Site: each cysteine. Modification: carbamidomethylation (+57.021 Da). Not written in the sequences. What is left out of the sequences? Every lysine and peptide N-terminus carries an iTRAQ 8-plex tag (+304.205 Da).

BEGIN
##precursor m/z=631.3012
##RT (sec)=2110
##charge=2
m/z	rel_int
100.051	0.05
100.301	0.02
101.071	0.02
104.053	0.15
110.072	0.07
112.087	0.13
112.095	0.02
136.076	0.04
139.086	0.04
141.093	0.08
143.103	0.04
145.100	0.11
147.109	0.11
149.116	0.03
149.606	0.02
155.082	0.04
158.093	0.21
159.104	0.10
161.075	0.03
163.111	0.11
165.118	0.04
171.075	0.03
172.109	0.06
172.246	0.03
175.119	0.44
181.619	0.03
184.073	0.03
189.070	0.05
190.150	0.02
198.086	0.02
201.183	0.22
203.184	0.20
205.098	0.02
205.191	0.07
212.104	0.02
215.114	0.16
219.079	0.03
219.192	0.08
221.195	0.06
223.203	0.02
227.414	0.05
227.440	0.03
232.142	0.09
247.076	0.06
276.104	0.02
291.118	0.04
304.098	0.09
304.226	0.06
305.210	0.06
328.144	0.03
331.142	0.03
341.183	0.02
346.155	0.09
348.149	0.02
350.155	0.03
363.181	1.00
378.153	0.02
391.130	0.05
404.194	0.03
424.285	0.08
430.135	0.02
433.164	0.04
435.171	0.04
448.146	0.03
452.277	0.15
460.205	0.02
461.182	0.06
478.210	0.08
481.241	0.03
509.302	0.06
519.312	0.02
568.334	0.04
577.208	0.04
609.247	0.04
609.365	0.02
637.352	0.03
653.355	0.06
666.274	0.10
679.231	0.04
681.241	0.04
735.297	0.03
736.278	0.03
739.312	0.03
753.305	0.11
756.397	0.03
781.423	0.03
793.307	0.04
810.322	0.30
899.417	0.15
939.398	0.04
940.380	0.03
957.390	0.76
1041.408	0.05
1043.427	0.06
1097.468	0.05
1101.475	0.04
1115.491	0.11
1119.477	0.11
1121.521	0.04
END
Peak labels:
y1: 175.119
y2: 232.142
y3: 363.181
y4: 478.210
y5: 609.247
y6: 666.274
y7: 753.305
y8: 810.322
b1: 452.277
b2: 509.302
b4: 653.355
b6: 899.417
y1-NH3: 158.093
y2-NH3: 215.114
y3-NH3: 346.155
y4-NH3: 461.182
y7-H2O: 735.297
y7-NH3: 736.278
y8-NH3: 793.307
a1: 424.285
a3: 568.334
int GM-CO: 161.075
int GM: 189.070
int MN[+0.9840]-CO: 219.079
int MN[+0.9840]: 247.076
int GMN[+0.9840]: 304.098
int SGMN[+0.9840]: 391.130
imm M: 104.053
imm R-NH3: 112.087
Likeliest peptide: FGSGMN[+0.9840]MGR
Assignment confidence: 0.99
Modifications: deamidation on N6
Chemical formula: C45[13C]7H84N15[15N]O16S2
Monoisotopic mass: 1260.5898 Da
Bonds covered: 8 of 8

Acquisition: Taxonomy: Capra hircus. Conditions of this sample: strain: Anhui white goat; material: ovary; itraq mix: prepubertal and pubertal ovaries. The digestion used trypsin. For these measurements the instrument was Q Exactive HF.